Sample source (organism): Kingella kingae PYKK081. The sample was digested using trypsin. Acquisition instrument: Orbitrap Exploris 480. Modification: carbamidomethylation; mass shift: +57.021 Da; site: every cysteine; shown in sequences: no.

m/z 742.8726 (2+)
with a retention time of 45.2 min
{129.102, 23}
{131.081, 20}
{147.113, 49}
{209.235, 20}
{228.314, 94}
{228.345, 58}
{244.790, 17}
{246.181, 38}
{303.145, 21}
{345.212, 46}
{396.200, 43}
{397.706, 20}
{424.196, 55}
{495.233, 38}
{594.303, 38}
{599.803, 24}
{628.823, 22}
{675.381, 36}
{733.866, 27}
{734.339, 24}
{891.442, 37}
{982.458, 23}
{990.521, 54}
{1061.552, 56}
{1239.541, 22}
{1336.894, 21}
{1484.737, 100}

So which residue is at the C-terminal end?
Lysine, written K.

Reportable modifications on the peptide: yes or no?
Nope.

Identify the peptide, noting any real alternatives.
SAAGHAVTDTAQEVK
ID confidence: 99%

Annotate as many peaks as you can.
129.102 -> y1-H2O, 131.081 -> a2, 147.113 -> y1, 246.181 -> y2, 396.200 -> a5, 424.196 -> b5, 495.233 -> b6, 594.303 -> b7, 599.803 -> y11²⁺, 733.866 -> precursor-H2O²⁺, 891.442 -> y8, 982.458 -> b11, 990.521 -> y9, 1061.552 -> y10, 1239.541 -> b13, 1484.737 -> precursor

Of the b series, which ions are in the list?
b5, b6, b7, b11 and b13.

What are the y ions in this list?
y1, y2, y8, y9, y10 and y11.

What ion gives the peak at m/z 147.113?
The peak at m/z 147.113 is the ion y1, which here means the last residue (K), charge 1+.

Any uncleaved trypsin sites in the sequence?
The peptide contains none.